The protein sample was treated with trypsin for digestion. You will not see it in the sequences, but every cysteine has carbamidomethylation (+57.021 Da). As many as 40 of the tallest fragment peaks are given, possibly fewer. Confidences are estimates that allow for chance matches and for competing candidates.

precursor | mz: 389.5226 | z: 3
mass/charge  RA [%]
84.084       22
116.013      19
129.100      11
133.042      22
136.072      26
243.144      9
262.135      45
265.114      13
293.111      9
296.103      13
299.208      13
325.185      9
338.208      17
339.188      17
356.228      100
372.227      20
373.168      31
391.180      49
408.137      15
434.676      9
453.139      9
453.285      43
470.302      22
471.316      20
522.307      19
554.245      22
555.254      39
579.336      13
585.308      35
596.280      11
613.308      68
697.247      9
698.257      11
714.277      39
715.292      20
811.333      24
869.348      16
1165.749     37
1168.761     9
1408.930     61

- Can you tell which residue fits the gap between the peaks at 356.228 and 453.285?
  Delta = 97.057; match: proline (P) (residue mass 97.053).

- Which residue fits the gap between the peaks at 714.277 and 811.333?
  It works out to 97.056, which fits proline (P) (residue mass 97.053).

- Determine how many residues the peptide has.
  Residues: 10.

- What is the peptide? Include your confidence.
  KGIGPCYEDK
How sure: very strong, 99%

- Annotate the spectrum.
  y1-18 129.100, C(cam) immonium 133.042, y2 262.135, YE-28 internal 265.114, YE internal 293.111, b3 299.208, GIGP internal 325.185, b4-18 338.208, b4 356.228, y3-18 373.168, y3 391.180, YED internal 408.137, y7(2+) 434.676, CYE internal 453.139, b5 453.285, y4 554.245, a6 585.308, b6-17 596.280, b6 613.308, y5-17 697.247, y5 714.277, y5+i 715.292, y6 811.333